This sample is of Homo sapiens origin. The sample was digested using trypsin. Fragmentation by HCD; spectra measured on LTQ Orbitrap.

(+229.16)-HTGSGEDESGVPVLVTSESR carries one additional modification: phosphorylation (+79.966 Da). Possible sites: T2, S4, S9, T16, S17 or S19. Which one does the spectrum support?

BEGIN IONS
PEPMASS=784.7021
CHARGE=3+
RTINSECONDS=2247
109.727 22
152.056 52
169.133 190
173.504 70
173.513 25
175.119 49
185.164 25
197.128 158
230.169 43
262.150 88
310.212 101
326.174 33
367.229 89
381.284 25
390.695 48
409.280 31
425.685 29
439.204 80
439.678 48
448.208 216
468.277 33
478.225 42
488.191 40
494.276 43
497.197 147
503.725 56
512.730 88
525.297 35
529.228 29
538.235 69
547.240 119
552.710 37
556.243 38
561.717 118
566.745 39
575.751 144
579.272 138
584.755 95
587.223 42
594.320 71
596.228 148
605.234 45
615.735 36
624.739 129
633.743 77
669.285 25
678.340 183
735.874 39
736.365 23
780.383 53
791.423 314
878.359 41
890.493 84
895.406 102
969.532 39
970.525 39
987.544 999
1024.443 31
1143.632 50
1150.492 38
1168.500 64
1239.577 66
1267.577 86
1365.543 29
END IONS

It sits on S4: (+229.16)-HTGS(+79.97)GEDESGVPVLVTSESR. The ion evidence from b2 at 468.277 and b3 at 525.297 matches a modified S4 and not a modification on T2. Putting the modification on S4 matches b6^2 at 439.678, b7^2 at 497.197 and b8^2 at 561.717; putting it on S9 does not. S4 fits y6 at 678.340, y7 at 791.423 and y9 at 987.544; the alternative, T16, fails to.

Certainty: high, 99%
Peak labels: internal VP-CO = 169.133, y1 = 175.119, internal VP = 197.128, cleaved tag = 230.169, y2 = 262.150, internal PVL = 310.212, b5-H3PO4^2 = 326.174, b1 = 367.229, b6-H3PO4^2 = 390.695, internal VPVL = 409.280, b6^2 = 439.678, b7-H3PO4^2 = 448.208, b2 = 468.277, y4 = 478.225, b7-H2O^2 = 488.191, y9^2 = 494.276, b7^2 = 497.197, b8-H3PO4^2 = 512.730, b3 = 525.297, b8-H2O^2 = 552.710, b9-H3PO4^2 = 556.243, b8^2 = 561.717, y5 = 579.272, b10-H3PO4^2 = 584.755, b4-H3PO4 = 594.320, b9-H2O^2 = 596.228, b9^2 = 605.234, b10-H2O^2 = 624.739, b10^2 = 633.743, y6 = 678.340, b6-H3PO4 = 780.383, y7 = 791.423, b6 = 878.359, y8 = 890.493, b7-H3PO4 = 895.406, y9-H2O = 969.532, y9-NH3 = 970.525, y9 = 987.544, b8-H3PO4 = 1024.443, y11 = 1143.632, b10-H3PO4 = 1168.500, b11-H3PO4 = 1267.577, b11 = 1365.543